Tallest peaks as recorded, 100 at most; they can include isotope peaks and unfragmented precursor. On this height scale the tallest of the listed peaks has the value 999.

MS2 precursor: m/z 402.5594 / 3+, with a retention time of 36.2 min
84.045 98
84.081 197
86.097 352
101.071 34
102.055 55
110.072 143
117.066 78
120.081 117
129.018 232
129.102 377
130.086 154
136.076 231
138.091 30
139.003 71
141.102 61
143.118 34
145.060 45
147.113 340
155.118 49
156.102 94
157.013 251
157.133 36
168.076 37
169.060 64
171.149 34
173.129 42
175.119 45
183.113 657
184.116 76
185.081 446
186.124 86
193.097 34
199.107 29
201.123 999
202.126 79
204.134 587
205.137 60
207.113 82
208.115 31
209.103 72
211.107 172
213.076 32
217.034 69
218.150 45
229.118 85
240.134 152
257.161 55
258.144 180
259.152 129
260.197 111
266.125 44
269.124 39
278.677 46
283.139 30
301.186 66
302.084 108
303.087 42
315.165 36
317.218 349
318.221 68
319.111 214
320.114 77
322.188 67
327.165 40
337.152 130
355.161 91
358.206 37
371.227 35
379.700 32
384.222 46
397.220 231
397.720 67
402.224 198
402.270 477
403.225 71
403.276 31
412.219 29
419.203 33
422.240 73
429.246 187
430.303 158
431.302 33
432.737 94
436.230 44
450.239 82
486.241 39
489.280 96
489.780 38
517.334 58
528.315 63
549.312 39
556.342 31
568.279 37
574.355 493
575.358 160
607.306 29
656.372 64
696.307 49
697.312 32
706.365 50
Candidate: DILAHQVPNAK
Confidence: 99%
Modifications: none; Molecular formula: C53H88N16O16; Theoretical neutral mass: 1204.6564 Da; Precursor mass error: -0.0 ppm; Protein's organism: Mus musculus; Observed mass: 1204.656 Da; Residues the ladder does not order: D1-I2, P8-N9
Peaks accounted for: 84.045: Q-17 immonium, 84.081: K-17 immonium, 86.097: L/I immonium, 101.071: Q immonium, 110.072: H immonium, 129.102: y1-18, 130.086: y1-17, 147.113: y1, 201.123: a2, 202.126: a2 M+1, 211.107: b2-18, 218.150: y2, 229.118: b2, 283.139: int PNA, 315.165: y3-17, 322.188: int LAH, 397.220: y7^2, 397.720: y7^2 M+1, 412.219: y4-17, 429.246: y4, 432.737: y8^2, 436.230: int AHQV, 489.280: y9^2, 489.780: y9^2 M+1, 528.315: y5, 656.372: y6

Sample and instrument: Organism(s): Mus musculus. The digest was prepared with trypsin. Fragmentation was carried out by HCD, with Q Exactive HF-X as the instrument.